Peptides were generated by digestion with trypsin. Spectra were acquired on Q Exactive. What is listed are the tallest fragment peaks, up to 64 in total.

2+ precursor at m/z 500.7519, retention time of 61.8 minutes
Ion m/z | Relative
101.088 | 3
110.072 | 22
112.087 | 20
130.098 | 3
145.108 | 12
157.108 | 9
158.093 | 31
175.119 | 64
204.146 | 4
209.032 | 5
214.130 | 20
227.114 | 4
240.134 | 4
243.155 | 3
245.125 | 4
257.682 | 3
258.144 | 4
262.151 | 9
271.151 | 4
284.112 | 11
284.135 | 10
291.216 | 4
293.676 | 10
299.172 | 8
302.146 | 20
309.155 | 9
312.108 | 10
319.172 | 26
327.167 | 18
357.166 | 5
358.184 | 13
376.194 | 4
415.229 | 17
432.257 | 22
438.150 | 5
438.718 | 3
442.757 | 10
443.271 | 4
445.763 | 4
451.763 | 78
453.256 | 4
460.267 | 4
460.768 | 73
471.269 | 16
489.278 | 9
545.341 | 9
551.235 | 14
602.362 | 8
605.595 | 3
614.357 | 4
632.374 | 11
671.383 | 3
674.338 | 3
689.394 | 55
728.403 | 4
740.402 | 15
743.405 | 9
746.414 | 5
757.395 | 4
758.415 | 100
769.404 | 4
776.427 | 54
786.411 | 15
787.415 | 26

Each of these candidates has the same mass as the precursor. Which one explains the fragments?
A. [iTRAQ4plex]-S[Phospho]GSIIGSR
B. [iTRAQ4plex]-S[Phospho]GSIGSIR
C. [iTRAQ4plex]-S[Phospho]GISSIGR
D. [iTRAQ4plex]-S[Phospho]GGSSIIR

The answer is A.

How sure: firm
Peak assignments:
y1: 175.119
y2: 262.151
y3: 319.172
y4: 432.257
y5: 545.341
y6: 632.374
y7: 689.394
b1: 312.108
y1-H2O: 157.108
y1-NH3: 158.093
y2-NH3: 245.125
y3-NH3: 302.146
y4-NH3: 415.229
y6-H2O: 614.357
y7-H2O: 671.383
b2-H3PO4: 271.151
b3-H3PO4: 358.184
b3-H2O: 438.150
b4-H3PO4: 471.269
b4-H2O: 551.235
b7-H3PO4: 728.403
a1: 284.112
p-H3PO4++: 451.763
internal-GSI-H2O: 240.134
internal-GSI: 258.144
imm(R-NH3): 112.087
tag ion: 145.108